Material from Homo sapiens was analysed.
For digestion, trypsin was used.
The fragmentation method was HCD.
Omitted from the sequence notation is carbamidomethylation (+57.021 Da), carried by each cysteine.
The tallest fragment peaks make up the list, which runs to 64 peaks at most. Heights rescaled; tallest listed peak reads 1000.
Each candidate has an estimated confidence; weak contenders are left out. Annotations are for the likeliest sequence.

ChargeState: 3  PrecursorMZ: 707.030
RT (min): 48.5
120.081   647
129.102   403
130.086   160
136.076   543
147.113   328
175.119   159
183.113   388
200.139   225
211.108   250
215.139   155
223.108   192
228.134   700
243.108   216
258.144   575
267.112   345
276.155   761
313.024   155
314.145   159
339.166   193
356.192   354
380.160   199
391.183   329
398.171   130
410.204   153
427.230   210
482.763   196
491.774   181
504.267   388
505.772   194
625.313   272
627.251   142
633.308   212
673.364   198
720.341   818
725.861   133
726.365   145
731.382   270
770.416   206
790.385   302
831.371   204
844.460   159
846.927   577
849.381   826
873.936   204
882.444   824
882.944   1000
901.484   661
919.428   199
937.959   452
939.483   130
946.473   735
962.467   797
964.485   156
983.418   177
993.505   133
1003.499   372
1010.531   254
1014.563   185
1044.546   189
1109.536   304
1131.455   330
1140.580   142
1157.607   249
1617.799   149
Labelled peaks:
| m/z | ion |
|---|---|
| 882.944 | y15++ 13C |
| 849.381 | y7 |
| 882.444 | y15++ |
| 720.341 | y6 |
| 962.467 | y8 |
| 276.155 | y2 |
| 946.473 | y16++ |
| 228.134 | b2 |
| 120.081 | imm. F |
| 846.927 | y14++ |
| 258.144 | y2-H2O |
| 937.959 | y16-NH3++ |
| 129.102 | y1-H2O |
| 504.267 | y4 |
| 1003.499 | y17++ |
| 356.192 | b3 |
| 391.183 | y3 |
| 147.113 | y1 |
| 1109.536 | y9 |
| 790.385 | y13++ |
| 1010.531 | b9 |
| 211.108 | b2-NH3 |
| 1157.607 | b10 |
| 200.139 | a2 |
| 243.108 | NQ internal |
| 633.308 | y5 |
| 427.230 | b4 |
| 831.371 | y7-H2O |
| 873.936 | y15-NH3++ |
| 505.772 | b9++ |
| 339.166 | b3-NH3 |
| 130.086 | y1-NH3 |
| 314.145 | NQA internal |
| 410.204 | b4-NH3 |
| 726.365 | y12++ 13C |
| 1140.580 | b10-NH3 |
| 993.505 | b9-NH3 |
| 725.861 | y12++ |
Sequences that fit:
  LNQAIERNAFLESELDEK 99%
Elemental formula: C91H147N25O33; Theoretical neutral mass: 2118.0593 Da; Share of listed intensity explained: 71%; Bond coverage: 15 of 17; Measured neutral mass: 2118.068 Da; Residues whose order the peaks leave open: R7-A9